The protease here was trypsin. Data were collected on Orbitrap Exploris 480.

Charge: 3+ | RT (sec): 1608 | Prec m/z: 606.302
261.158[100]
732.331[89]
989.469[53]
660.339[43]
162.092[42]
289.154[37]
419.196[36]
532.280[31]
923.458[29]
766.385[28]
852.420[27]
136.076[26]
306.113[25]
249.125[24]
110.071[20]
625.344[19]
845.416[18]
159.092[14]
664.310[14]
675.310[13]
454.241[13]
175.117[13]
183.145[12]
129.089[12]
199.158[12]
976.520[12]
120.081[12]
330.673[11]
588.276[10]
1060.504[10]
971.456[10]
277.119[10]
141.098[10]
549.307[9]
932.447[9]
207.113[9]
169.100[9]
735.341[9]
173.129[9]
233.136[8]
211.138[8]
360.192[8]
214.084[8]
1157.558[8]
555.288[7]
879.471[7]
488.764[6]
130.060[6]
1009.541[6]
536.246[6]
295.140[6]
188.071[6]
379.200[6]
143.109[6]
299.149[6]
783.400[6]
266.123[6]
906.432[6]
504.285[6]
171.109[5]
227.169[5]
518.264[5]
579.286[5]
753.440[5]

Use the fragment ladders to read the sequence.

Precursor at m/z 606.302 and 3+, hence neutral mass 1815.884 Da.

y ions read from the C-terminal end; the starting point is water plus a proton (19.018):
y1 175.117: +156.099 = R
y ion 588.276: +413.159 = a gap of unknown composition
y ion 675.310: +87.034 = S
y ion 732.331: +57.021 = G
y ion 845.416: +113.085 = L/I
y ion 932.447: +87.031 = S
y ion 989.469: +57.022 = G
y ion 1060.504: +71.035 = A
y ion 1157.558: +97.054 = P
The gap from the last y ion to the whole peptide (MH+) is 659.33, which corresponds to a gap of unknown composition

b ladder, read from the N-terminal end, beginning with a proton (1.007):
b ion 306.113: +305.106 = a gap of unknown composition
b ion 419.196: +113.083 = L/I
b ion 532.280: +113.084 = L/I
b ion 660.339: +128.059 = Q

These steps get as far as [305.106 Da]LLQPAGSLGS[413.159 Da]R, leaving the gaps open. L is written for L/I.

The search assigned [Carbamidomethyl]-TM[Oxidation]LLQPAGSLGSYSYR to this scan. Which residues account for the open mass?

Gap 305.106 -> [Carbamidomethyl]-TM[Oxidation] (305.105)
Gap 413.159 -> YSY (413.159)
Whole peptide: calculated 1815.883 Da, measured 1815.884.

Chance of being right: 85%
Peak assignments: y6 732.331; y9 989.469; b5 660.339; b3 419.196; b4 532.280; Imm-Y 136.076; b2 306.113; y7 845.416; y5 675.310; y1 175.117; y4 588.276; y10 1060.504; y9-H2O 971.456; y8 932.447; y11 1157.558; a4 504.285; y11^2+ 579.286